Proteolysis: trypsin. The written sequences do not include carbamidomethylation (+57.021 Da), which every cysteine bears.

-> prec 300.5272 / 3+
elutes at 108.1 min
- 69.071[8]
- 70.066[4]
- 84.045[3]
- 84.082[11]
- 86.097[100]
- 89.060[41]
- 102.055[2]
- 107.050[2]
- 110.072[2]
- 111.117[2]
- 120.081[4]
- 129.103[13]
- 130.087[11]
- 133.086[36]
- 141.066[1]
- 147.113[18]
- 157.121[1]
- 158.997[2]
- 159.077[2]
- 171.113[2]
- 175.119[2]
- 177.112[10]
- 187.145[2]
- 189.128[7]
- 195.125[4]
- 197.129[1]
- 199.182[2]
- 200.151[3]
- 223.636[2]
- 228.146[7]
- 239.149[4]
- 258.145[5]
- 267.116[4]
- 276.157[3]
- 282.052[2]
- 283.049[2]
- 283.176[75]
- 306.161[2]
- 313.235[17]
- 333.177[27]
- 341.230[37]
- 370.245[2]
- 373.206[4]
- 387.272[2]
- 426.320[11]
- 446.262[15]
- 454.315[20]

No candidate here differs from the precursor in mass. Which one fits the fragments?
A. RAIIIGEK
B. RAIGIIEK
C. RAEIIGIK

Answer: A

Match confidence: almost certain
Peak labels: 147.11 = y1+ | 276.16 = y2+ | 333.18 = y3+ | 446.26 = y4+ | 223.64 = y4++ | 228.15 = b2+ | 341.23 = b3+ | 454.32 = b4+ | 129.10 = y1-H2O+ | 130.09 = y1-NH3+ | 258.15 = y2-H2O+ | 200.15 = a2+ | 313.24 = a3+ | 426.32 = a4+ | 171.11 = internal IG | 84.05 = imm. E-H2O | 84.08 = imm. K-NH3 | 86.10 = imm. L/I | 102.06 = imm. E